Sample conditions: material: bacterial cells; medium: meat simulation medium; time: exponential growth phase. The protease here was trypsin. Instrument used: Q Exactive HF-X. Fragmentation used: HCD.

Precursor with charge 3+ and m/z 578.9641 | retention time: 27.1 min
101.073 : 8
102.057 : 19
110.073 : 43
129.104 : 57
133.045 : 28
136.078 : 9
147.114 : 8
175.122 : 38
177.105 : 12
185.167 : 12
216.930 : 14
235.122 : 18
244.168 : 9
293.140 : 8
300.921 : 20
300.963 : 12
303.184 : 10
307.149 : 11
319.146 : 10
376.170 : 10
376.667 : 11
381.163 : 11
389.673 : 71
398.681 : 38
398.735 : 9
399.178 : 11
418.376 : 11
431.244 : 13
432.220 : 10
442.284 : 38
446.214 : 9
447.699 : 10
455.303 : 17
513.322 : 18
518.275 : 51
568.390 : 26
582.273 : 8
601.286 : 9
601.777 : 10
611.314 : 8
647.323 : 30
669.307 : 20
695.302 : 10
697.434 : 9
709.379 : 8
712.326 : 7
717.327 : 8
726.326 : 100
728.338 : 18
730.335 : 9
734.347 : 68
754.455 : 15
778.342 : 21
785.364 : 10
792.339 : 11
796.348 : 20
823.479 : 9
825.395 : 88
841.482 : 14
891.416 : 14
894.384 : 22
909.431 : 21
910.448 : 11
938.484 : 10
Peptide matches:
#1 KQVVLEGSC[Carbamidomethyl]SESQQR | high
Modified residues: carbamidomethylation on C9
Monoisotopic mass: 1733.8366 Da
Intensity explained: 30%
Backbone bonds with an ion: 11 of 14
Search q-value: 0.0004
Measured neutral mass: 1733.870 Da
Order taken from the database: K1-V4
Peak identities: imm. Q = 101.073, imm. E = 102.057, imm. C(cam) = 133.045, y1+ = 175.122, y2+ = 303.184, y3+ = 431.244, y7++ = 447.699, b4+ = 455.303, y4+ = 518.275, b5+ = 568.390, y5+ = 647.323, b6+ = 697.434, y6-NH3+ = 717.327, y6+ = 734.347, b7+ = 754.455, b8-H2O+ = 823.479, b8+ = 841.482, y7+ = 894.384